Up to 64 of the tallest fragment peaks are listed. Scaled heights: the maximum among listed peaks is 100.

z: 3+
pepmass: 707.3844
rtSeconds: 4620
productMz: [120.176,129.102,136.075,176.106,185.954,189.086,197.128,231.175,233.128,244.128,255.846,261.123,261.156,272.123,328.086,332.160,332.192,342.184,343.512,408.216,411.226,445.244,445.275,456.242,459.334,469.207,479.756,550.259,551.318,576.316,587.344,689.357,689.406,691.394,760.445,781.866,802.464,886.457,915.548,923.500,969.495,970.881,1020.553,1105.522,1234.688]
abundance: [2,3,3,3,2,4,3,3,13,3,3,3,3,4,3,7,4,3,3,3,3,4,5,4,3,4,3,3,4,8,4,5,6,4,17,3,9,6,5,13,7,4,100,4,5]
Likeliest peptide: TSTLALNNATLPYALMLANK (99%)
Modified residues: none
Formula: C94H158N24O29S
Cleavages seen: 11 of 19
Protein match: Alanine dehydrogenase 2 (ald2, Q931P7)
Protein positions: 308-327
Ion assignments: 1020.553 y9 | 760.445 y7 | 923.500 y8 | 233.128 int. PY-CO | 576.316 y5 | 332.160 int. PYA | 969.495 b10-H2O | 886.457 b9 | 689.406 y6 | 1234.688 y11 | 445.275 y4 | 189.086 b2 | 272.123 b3-H2O | 332.192 y3 | 456.242 b5-H2O | 445.244 int. LPYA | 587.344 b6 | 129.102 y1-H2O | 244.128 y2-NH3 | 136.075 Imm-Y | 261.123 int. PY | 261.156 y2

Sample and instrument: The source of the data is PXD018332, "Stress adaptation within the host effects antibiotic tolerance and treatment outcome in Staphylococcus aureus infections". Material from Staphylococcus aureus was analysed. Recorded for this sample: extract: insoluble protein fraction, trypsin digest. Enzyme: trypsin. Instrument | Q Exactive.